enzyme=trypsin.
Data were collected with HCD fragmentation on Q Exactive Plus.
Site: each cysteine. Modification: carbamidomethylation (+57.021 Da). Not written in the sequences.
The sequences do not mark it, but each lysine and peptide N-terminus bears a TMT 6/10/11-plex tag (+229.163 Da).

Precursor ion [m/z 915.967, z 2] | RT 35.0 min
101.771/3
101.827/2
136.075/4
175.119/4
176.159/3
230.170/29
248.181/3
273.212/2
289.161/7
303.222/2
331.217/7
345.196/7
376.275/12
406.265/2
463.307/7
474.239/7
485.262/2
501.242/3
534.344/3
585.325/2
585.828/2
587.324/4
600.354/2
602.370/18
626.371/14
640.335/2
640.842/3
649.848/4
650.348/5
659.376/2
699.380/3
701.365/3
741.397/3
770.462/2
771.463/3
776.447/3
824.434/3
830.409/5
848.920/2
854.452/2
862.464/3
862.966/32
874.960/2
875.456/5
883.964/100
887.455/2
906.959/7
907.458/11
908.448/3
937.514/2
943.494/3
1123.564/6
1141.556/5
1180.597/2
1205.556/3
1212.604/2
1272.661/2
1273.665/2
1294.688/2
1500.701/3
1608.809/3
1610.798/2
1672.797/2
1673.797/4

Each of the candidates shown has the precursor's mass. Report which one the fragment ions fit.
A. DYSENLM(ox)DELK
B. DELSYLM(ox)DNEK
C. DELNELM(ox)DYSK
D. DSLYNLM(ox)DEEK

DELNELM(ox)DYSK (C).

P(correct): 99%
Fragment ions:
y(1): 376.275
y(2): 463.307
y(3): 626.371
y(4): 741.397
b(1): 345.196
b(2): 474.239
b(3): 587.324
b(4): 701.365
b(5): 830.409
b(6): 943.494
b(8): 1205.556
y(5)-CH4SO: 824.434
y(6)-CH4SO: 937.514
y(8)-CH4SO: 1180.597
b(8)-CH4SO: 1141.556
parent-CH4SO++: 883.964
parent-H2O++: 906.959
parent-NH3++: 907.458
immonium Y: 136.075
cleaved tag: 230.170